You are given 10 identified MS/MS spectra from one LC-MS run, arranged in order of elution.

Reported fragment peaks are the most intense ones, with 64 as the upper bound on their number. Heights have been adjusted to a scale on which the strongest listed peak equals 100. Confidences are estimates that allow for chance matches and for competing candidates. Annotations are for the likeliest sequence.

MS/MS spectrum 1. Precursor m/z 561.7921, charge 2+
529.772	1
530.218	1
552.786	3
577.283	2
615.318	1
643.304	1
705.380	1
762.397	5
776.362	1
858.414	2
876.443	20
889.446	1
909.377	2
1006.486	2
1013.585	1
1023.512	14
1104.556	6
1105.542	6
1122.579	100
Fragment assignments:
m/z 552.786: parent-H2O^2
m/z 577.283: y5
m/z 705.380: y6
m/z 762.397: y7
m/z 776.362: b7
m/z 876.443: y8
m/z 889.446: b8
m/z 1006.486: y9-NH3
m/z 1023.512: y9
m/z 1122.579: parent
Best hit: VFNGKDDISK [99%]
Monoisotopic mass: 1121.5717 Da
Precursor error: -1.8 ppm
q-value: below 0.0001

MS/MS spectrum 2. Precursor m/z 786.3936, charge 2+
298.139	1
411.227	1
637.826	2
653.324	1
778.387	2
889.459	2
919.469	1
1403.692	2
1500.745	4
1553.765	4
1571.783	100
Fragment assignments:
m/z 298.139: b3
m/z 411.227: b4
m/z 637.826: y11^2
m/z 653.324: y5
m/z 889.459: y7
m/z 919.469: b9
m/z 1403.692: y12
m/z 1500.745: y13
m/z 1571.783: parent
Best hit: APEIANSHVEYSVR [90%]
Monoisotopic mass: 1570.7740 Da
Precursor error: -0.8 ppm
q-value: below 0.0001

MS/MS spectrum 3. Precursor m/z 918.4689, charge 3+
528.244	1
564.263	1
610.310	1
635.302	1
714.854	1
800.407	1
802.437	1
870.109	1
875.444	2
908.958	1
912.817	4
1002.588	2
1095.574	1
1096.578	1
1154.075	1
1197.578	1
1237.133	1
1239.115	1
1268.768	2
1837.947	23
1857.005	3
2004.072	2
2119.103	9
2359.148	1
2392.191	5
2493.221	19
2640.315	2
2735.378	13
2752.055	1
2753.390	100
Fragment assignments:
m/z 564.263: b5
m/z 635.302: b6
m/z 1095.574: y20^2
m/z 1268.768: y11
m/z 1857.005: y17
m/z 2004.072: y18
m/z 2119.103: y19
m/z 2392.191: y22
m/z 2493.221: y23
m/z 2640.315: y24
m/z 2753.390: parent
Best hit: IFTSDADFSGITDDHKLAVSHVIHK [90%]
Monoisotopic mass: 2752.3820 Da
Precursor error: +1.0 ppm
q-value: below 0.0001

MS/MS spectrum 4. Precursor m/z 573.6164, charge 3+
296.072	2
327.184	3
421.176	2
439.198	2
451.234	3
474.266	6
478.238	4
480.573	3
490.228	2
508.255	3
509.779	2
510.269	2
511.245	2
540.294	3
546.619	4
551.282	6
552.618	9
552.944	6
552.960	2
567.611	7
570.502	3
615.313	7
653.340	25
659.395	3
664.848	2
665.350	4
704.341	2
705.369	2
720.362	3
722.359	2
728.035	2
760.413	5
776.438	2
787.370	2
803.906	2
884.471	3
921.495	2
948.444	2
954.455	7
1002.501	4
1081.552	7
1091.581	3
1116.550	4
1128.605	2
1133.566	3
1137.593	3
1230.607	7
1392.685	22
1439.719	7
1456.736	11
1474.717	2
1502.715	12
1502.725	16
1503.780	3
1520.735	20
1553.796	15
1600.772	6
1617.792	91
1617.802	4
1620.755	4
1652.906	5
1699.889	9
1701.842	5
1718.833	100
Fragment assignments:
m/z 439.198: internal-QYF
m/z 451.234: b8-H2O^2
m/z 490.228: b4
m/z 567.611: parent-H2O^3
m/z 615.313: y10^2
m/z 653.340: y5
m/z 954.455: y8
m/z 1002.501: b9-CH4SO
m/z 1392.685: y11
m/z 1456.736: y12-CH4SO
m/z 1502.725: y12-H2O
m/z 1520.735: y12
m/z 1553.796: y13-CH4SO
m/z 1600.772: y13-NH3
m/z 1617.792: y13
m/z 1718.833: parent
Best hit: TPQYFKPGM[+15.9949]PFSFR [90%]
Monoisotopic mass: 1717.8286 Da
Precursor error: -0.7 ppm
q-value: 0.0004

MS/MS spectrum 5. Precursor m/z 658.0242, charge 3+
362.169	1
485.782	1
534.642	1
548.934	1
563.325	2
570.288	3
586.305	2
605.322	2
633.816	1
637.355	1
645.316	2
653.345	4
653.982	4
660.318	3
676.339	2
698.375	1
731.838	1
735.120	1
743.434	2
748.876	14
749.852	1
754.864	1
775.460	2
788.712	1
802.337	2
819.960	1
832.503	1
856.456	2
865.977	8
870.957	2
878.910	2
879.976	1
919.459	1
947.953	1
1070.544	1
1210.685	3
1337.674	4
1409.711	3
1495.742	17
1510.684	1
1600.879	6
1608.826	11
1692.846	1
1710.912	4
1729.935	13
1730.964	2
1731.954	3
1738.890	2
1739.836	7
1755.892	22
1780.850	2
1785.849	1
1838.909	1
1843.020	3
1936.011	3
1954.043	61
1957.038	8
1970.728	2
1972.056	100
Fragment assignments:
m/z 743.434: y13^2
m/z 775.460: y7
m/z 832.503: y8
m/z 856.456: y15-H2O^2
m/z 1210.685: y11
m/z 1600.879: y14
m/z 1710.912: b15-H2O
m/z 1729.935: y15
m/z 1843.020: y16
m/z 1972.056: parent
Best hit: ELEDFKLQHGTILGFPK [90%]
Monoisotopic mass: 1971.0466 Da
Precursor error: +2.1 ppm
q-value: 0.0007

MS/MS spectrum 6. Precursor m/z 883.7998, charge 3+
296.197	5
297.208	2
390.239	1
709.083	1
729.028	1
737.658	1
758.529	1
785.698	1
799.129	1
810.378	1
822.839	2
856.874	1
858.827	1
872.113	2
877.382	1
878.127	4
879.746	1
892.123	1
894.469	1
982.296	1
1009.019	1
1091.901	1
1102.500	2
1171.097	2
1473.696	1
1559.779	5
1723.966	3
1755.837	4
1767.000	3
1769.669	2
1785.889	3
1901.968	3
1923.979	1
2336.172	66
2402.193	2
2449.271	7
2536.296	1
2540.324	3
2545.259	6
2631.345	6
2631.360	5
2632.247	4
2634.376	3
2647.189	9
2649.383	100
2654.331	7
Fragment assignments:
m/z 296.197: b3-H2O
m/z 878.127: parent-NH3^3
m/z 1559.779: b14
m/z 1923.979: y17
m/z 2336.172: y21
m/z 2402.193: b22
m/z 2449.271: y22
m/z 2536.296: y23
m/z 2649.383: parent
Best hit: ISIPVDTSNRDTM[+15.9949]LNIINSSITTK [90%]
Monoisotopic mass: 2648.3691 Da
Precursor error: +3.2 ppm
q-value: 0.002

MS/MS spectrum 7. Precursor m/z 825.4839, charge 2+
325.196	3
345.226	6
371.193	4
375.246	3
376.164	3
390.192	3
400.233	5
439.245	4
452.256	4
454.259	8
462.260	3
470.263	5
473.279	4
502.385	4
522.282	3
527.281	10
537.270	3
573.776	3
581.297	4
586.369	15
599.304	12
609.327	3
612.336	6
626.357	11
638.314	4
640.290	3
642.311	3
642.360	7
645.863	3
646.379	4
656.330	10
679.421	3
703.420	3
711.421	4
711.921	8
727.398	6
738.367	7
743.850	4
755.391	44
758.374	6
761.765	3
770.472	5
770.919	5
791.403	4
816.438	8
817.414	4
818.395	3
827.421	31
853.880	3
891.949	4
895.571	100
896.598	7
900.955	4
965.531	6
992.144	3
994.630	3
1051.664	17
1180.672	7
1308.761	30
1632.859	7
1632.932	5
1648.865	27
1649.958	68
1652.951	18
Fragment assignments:
m/z 345.226: y3
m/z 371.193: internal-LQE
m/z 452.256: b4-H2O
m/z 470.263: b4
m/z 473.279: y4
m/z 581.297: b5-H2O
m/z 586.369: y5
m/z 599.304: b5
m/z 638.314: b6-H2O
m/z 646.379: y12-NH3^2
m/z 656.330: b6
m/z 711.421: y13^2
m/z 727.398: a7
m/z 738.367: b7-NH3
m/z 755.391: b7
m/z 895.571: y8
m/z 965.531: b9
m/z 994.630: y9
m/z 1051.664: y10
m/z 1308.761: y12
m/z 1649.958: parent
Best hit: EVLQEGVPLVLQGLR [99%]
Monoisotopic mass: 1648.9512 Da
Precursor error: +1.2 ppm
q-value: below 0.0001

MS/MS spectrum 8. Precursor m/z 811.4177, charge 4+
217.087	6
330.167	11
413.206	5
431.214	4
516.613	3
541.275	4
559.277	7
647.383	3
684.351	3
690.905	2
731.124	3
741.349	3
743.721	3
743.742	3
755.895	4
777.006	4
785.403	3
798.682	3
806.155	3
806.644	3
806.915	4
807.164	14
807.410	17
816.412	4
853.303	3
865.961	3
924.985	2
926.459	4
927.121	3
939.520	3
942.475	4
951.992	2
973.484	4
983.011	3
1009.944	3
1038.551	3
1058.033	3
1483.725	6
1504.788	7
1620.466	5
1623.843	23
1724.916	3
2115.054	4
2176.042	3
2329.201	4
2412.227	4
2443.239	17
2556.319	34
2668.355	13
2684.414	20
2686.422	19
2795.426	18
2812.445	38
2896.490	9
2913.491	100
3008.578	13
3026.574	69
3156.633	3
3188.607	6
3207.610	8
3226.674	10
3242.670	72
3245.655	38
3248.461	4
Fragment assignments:
m/z 330.167: b3
m/z 413.206: b4-H2O
m/z 431.214: b4
m/z 559.277: b5
m/z 806.915: parent-H2O^4
m/z 807.164: parent-NH3^4
m/z 807.410: parent-NH3^4 isotope
m/z 1058.033: y18^2
m/z 1483.725: y13
m/z 1504.788: y26-H2O^2
m/z 1724.916: y15
m/z 2115.054: y18
m/z 2329.201: y20
m/z 2443.239: y21
m/z 2556.319: y22
m/z 2684.414: y23
m/z 2795.426: y24-NH3
m/z 2812.445: y24
m/z 2896.490: y25-NH3
m/z 2913.491: y25
m/z 3008.578: y26-H2O
m/z 3026.574: y26
Best hit: SELTQQLNTLFQDKLGEVSTYTDDLQKK [90%]
Monoisotopic mass: 3241.6354 Da
Precursor error: +1.9 ppm
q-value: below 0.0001

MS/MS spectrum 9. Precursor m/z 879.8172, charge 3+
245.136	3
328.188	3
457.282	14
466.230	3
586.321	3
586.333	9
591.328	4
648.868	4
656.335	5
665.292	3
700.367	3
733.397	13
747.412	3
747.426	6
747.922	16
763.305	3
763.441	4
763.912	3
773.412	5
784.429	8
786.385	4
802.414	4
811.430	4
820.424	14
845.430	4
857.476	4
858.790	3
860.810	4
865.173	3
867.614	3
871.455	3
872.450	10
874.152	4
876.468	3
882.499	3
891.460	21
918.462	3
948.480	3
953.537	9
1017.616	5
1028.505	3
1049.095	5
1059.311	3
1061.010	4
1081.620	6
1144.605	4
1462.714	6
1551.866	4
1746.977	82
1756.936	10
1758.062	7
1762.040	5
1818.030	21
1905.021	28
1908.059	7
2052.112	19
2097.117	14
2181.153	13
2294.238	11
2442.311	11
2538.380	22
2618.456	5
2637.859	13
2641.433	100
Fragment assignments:
m/z 457.282: b4
m/z 586.321: b5
m/z 656.335: y6
m/z 733.397: b6
m/z 747.426: y14^2
m/z 784.429: y7
m/z 802.414: b7-H2O
m/z 820.424: b7
m/z 874.152: parent-NH3^3
m/z 891.460: b8
m/z 1144.605: b11
m/z 1746.977: y17
m/z 1818.030: y18
m/z 1905.021: y19
m/z 2052.112: y20
m/z 2097.117: b20
m/z 2181.153: y21
m/z 2294.238: y22
m/z 2538.380: y24
Best hit: VPFLEFSAPGVPTGVELLKDTPAPR [90%]
Monoisotopic mass: 2636.4214 Da
Precursor error: +3.2 ppm
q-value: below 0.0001

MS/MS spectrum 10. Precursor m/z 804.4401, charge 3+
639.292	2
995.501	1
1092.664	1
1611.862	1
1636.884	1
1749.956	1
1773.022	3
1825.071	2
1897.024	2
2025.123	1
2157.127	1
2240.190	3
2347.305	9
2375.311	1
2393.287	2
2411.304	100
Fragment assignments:
m/z 639.292: y5
m/z 995.501: y8
m/z 1636.884: y15
m/z 1749.956: y16
m/z 1773.022: b17
m/z 1897.024: y17
m/z 2025.123: y18
m/z 2411.304: parent
Best hit: AVTDKFLAAIISSVDKIPYGM[+15.9949]R [90%]
Monoisotopic mass: 2410.2930 Da
Precursor error: +2.3 ppm
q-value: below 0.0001

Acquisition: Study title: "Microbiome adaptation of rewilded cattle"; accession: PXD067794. The sample was obtained from Bos taurus. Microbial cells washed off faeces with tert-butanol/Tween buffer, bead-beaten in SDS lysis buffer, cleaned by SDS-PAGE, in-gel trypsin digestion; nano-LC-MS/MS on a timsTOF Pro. Sample conditions: material: feces; setting: rewilded free-ranging herd, forest and coastal foraging; extract: microbial cell protein, in-gel tryptic digest. Digested with trypsin. MS instrument: timsTOF Pro.